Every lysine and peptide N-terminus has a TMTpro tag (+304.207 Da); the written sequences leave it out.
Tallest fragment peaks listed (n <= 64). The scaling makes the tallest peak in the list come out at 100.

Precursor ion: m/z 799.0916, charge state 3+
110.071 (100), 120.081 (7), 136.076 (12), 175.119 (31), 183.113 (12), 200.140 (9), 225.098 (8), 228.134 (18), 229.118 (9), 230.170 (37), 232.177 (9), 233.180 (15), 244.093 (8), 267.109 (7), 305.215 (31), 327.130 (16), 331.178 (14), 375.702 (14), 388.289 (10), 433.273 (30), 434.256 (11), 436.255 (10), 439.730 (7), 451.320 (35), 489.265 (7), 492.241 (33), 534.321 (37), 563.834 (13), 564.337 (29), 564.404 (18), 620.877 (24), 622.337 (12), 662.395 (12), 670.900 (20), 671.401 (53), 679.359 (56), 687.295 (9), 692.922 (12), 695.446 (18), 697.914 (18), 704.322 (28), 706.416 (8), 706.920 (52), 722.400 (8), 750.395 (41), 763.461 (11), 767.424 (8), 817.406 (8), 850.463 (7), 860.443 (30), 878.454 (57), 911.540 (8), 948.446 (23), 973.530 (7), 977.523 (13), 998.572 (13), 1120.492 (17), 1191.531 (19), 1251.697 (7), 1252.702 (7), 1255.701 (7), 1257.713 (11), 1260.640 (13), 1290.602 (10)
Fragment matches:
| m/z | ion |
|---|---|
| 451.320 | y_1 |
| 564.404 | y_2 |
| 695.446 | y_3 |
| 911.540 | y_5 |
| 998.572 | y_6 |
| 433.273 | b_1 |
| 534.321 | b_2 |
| 860.443 | b_5 |
| 973.530 | b_6 |
| 1260.640 | b_9 |
| 327.130 | internal PND |
| 110.071 | imm H |
| 305.215 | tag ion |
First choice: QTPNDLTGEHSCIMLK [99%]
Mods: only the fixed ones
Theoretical neutral mass: 2394.2532 Da
Bonds covered: 10 of 15
Measured neutral mass: 2394.253 Da
Order taken from the database: P3-D5, T7-E9, C12-I13

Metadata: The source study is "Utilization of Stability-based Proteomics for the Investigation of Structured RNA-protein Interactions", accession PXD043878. The biological material was derived from Homo sapiens. Recorded for this sample: strain: LNCaP; material: nuclear lysate. Proteins were subjected to digestion with trypsin. The mass spectrometer used was Orbitrap Exploris 480, with HCD as the fragmentation method.